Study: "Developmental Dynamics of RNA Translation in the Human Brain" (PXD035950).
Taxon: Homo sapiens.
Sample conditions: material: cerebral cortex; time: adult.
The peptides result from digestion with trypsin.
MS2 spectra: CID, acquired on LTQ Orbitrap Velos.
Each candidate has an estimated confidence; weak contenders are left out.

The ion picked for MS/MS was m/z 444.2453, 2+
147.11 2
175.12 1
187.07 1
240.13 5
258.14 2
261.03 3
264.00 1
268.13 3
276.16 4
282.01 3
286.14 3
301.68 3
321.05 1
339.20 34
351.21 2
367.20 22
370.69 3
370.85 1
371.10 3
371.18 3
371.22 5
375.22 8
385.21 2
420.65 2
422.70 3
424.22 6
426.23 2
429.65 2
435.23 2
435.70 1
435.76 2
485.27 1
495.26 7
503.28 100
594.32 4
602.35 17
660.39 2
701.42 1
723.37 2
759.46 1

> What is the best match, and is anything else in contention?
#1 EGVVGAVEK 99%

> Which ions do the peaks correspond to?
mz,ion
147.11,y1
187.07,b2
258.14,a3
268.13,b3-H2O
276.16,y2
286.14,b3
301.68,y6^2
351.21,y7^2
367.20,b4-H2O
375.22,y3
385.21,b4
424.22,b5-H2O
485.27,y5-H2O
495.26,b6-H2O
503.28,y5
594.32,b7-H2O
602.35,y6
701.42,y7
723.37,b8-H2O

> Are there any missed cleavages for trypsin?
None present.

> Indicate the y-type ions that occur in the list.
y1, y2, y3, y5, y6 and y7.

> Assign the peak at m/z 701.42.
The peak at m/z 701.42 is assigned to y7, which represents the last 7 residues (VVGAVEK), charge 1+.